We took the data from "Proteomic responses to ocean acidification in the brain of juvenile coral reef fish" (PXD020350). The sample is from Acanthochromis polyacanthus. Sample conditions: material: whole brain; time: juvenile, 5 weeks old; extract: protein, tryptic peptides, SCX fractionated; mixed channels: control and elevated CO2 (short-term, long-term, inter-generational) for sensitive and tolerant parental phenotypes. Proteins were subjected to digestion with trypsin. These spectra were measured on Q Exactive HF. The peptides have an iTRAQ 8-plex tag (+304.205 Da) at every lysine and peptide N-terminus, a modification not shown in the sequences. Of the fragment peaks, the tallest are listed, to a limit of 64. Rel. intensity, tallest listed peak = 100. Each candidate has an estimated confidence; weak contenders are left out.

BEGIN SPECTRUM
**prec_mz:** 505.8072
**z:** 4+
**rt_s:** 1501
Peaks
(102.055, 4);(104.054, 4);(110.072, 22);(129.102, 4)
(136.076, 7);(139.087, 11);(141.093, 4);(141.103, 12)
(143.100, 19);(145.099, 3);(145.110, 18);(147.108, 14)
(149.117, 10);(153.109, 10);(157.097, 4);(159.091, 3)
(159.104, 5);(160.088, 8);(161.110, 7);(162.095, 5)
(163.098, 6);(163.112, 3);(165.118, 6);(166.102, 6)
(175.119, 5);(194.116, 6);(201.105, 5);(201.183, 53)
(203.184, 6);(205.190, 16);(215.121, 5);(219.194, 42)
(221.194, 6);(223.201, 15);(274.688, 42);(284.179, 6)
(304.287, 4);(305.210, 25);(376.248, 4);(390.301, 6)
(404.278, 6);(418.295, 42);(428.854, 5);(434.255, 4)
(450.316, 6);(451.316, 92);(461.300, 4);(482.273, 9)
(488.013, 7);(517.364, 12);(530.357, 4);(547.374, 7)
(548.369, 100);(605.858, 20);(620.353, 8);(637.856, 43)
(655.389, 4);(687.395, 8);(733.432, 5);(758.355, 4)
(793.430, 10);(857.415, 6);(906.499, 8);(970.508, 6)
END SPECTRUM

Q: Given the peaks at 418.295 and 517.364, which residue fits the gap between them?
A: The gap comes to 99.069. The residue that fits is valine (V), residue mass 99.068.

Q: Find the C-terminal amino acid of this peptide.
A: Lysine, written K.

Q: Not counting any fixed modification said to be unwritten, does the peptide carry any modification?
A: Affirmative: oxidation on M3.

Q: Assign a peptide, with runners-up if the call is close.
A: IVM(+15.99)ELRPDVVPK - 0.99

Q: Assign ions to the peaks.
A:
548.37: y2
451.32: y1
637.86: b8++
418.30: b1
274.69: y2++
305.21: whole tag
517.36: b2
482.27: int(LRPD)
687.40: b9++
390.30: a1
530.36: y2-H2O
104.05: imm. M
102.06: imm. E

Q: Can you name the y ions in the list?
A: y1 and y2.

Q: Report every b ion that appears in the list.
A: b1, b2, b8 and b9.

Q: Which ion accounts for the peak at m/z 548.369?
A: m/z 548.369, ion y2, the last 2 residues (PK), charge 1+.